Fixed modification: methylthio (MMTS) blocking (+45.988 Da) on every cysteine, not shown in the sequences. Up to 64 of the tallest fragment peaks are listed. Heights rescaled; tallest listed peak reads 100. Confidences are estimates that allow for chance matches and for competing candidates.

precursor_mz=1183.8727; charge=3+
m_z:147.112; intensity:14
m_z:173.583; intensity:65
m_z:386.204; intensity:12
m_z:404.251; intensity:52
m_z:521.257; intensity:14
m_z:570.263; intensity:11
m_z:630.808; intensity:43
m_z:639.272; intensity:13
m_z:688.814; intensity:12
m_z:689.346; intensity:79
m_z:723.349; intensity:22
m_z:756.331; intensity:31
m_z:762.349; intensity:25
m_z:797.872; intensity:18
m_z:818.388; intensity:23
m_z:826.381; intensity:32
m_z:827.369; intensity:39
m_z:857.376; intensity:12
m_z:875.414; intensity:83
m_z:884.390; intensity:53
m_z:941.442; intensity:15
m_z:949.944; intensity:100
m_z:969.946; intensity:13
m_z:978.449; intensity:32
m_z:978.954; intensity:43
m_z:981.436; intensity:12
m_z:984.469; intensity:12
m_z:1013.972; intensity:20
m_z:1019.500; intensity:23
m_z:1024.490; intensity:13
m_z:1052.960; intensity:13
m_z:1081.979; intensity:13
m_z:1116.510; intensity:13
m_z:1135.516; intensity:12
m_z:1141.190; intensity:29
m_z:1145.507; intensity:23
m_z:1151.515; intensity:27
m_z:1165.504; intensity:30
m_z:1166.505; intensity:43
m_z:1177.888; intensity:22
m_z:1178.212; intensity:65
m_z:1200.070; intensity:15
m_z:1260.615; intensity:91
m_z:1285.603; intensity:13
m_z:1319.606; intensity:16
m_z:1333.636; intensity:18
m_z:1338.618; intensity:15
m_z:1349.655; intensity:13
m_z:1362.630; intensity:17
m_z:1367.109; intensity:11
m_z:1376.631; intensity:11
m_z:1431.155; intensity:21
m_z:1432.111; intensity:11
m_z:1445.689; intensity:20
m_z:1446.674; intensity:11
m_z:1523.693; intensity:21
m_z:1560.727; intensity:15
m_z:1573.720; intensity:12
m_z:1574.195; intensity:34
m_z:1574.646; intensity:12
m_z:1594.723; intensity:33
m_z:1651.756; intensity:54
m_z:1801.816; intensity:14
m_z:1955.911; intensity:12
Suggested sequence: GAP(+15.99)GDRGEAGPP(+15.99)GPAGFAGP(+15.99)P(+15.99)GADGQP(+15.99)GAKGEP(+15.99)GDTGVK (prob. 35%)
Peaks accounted for:
* 147.112 = y1
* 386.204 = internal-AKGE
* 404.251 = y4
* 570.263 = b6
* 688.814 = b16++
* 689.346 = y7
* 756.331 = b8
* 762.349 = b17++
* 797.872 = b18++
* 818.388 = y8
* 826.381 = b19++
* 827.369 = b9
* 875.414 = y9
* 884.390 = b10
* 941.442 = y20-NH3++
* 949.944 = y20++
* 969.946 = y21-NH3++
* 978.449 = y21++
* 978.954 = y21++ iso1
* 981.436 = b11
* 1013.972 = y22++
* 1141.190 = y37+++
* 1151.515 = b13
* 1177.888 = p-H2O+++
* 1178.212 = p-NH3+++
* 1200.070 = y26++
* 1319.606 = b15
* 1333.636 = y29++
* 1376.631 = b16
* 1431.155 = b32++
* 1523.693 = b17
* 1594.723 = b18
* 1651.756 = b19
* 1955.911 = y21

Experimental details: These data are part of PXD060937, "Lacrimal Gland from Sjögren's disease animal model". The sample material stems from Mus musculus. Experimental condition: material: lacrimal gland; strain: BALB/c; health: healthy control; time: 38 weeks of age; extract: urea lysate, S-Trap tryptic digest. The peptides result from digestion with trypsin. Instrument: Orbitrap Fusion ETD; fragmentation: HCD.